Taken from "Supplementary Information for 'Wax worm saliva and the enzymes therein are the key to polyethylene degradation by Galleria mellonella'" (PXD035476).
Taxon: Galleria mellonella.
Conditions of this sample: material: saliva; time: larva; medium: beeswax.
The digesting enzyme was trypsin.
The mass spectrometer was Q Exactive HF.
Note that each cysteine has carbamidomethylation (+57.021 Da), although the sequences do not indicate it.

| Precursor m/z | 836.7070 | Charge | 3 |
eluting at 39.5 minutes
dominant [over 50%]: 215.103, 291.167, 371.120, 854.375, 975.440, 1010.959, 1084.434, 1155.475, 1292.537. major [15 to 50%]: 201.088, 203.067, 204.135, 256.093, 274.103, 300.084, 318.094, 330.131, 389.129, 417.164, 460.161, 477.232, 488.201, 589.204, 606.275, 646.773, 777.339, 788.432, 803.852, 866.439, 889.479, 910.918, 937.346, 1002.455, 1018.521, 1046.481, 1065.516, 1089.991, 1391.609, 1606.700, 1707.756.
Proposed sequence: VDDSAAEITSQVHAFCGNEGESGK
Posterior probability: 99%
Close rivals: none
Modifications: only the fixed ones; Theoretical neutral mass: 2507.0871 Da; Precursor mass error: +4.8 ppm; Cleavages seen: 17 of 23; Source protein: Inter-alpha-trypsin inhibitor heavy chain H4-like isoform X1 (LOC113522488, A0A6J3CFW0); Organism: Galleria mellonella; Observed mass: 2507.099 Da; Residues whose order the peaks leave open: V1-D2, S10-Q11, F15-C16, G17-N18, G20-E21, G23-K24
Identified fragments: 204.135 [y(2)]; 291.167 [y(3)]; 477.232 [y(5)]; 606.275 [y(6)]; 777.339 [y(8)]; 1084.434 [y(10)]; 1155.475 [y(11)]; 1292.537 [y(12)]; 646.773 [y(12)++]; 1391.609 [y(13)]; 1606.700 [y(15)]; 803.852 [y(15)++]; 1707.756 [y(16)]; 854.375 [y(16)++]; 910.918 [y(17)++]; 975.440 [y(18)++]; 1010.959 [y(19)++]; 1046.481 [y(20)++]; 1089.991 [y(21)++]; 215.103 [b(2)]; 330.131 [b(3)]; 417.164 [b(4)]; 488.201 [b(5)]; 201.088 [AE internal]; 203.067 [DS internal]; 256.093 [DSA-H2O internal]; 274.103 [DSA internal]; 300.084 [DDS-H2O internal]; 318.094 [DDS internal]; 389.129 [DDSA internal]